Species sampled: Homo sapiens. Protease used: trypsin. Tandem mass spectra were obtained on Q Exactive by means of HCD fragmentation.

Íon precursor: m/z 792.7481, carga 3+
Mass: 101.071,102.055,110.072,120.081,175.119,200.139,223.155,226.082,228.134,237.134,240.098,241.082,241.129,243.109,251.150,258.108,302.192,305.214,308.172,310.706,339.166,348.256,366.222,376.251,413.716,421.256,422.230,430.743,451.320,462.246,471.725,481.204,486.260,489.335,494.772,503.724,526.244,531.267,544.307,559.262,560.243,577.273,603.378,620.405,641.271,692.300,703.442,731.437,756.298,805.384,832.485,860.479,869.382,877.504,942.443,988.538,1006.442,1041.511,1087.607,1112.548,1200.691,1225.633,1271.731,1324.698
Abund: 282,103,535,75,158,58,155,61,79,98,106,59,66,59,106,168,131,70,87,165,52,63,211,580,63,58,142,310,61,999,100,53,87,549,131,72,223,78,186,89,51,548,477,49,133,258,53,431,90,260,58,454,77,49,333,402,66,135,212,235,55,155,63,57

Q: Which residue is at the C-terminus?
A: The residue is arginine (R).

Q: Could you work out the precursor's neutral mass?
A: Subtract 1.00728 from the m/z and multiply the result by 3: 2375.222 Da.

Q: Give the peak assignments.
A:
* 175.119 = y1
* 526.244 = y4
* 641.271 = y5
* 756.298 = y6
* 869.382 = y7
* 1006.442 = y8
* 503.724 = y8²⁺
* 376.251 = b1
* 489.335 = b2
* 603.378 = b3
* 731.437 = b4
* 860.479 = b5
* 988.538 = b6
* 1087.607 = b7
* 1200.691 = b8
* 1271.731 = b9
* 462.246 = y4-CH4SO
* 577.273 = y5-CH4SO
* 692.300 = y6-CH4SO
* 805.384 = y7-CH4SO
* 942.443 = y8-CH4SO
* 471.725 = y8-CH4SO²⁺
* 1041.511 = y9-CH4SO
* 1112.548 = y10-CH4SO
* 1225.633 = y11-CH4SO
* 1324.698 = y12-CH4SO
* 348.256 = a1
* 703.442 = a4
* 832.485 = a5
* 200.139 = int. LN-CO
* 223.155 = int. HI-CO
* 228.134 = int. LN
* 237.134 = int. VH
* 240.098 = int. QE-H2O
* 243.109 = int. NQ
* 251.150 = int. HI
* 258.108 = int. QE
* 308.172 = int. AVH
* 421.256 = int. IAVH
* 481.204 = int. HIDN[+0.9840]
* 101.071 = immonium Q
* 102.055 = immonium E
* 110.072 = immonium H
* 120.081 = immonium F
* 305.214 = tag ion

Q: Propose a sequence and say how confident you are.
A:
1) [+304.2071]-ALNQEQVIAVHIDN[+0.9840]GFM[+15.9949]R (near certain)

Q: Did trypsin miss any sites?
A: No missed cleavages.

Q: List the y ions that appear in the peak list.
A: y1, y4, y5, y6, y7 and y8.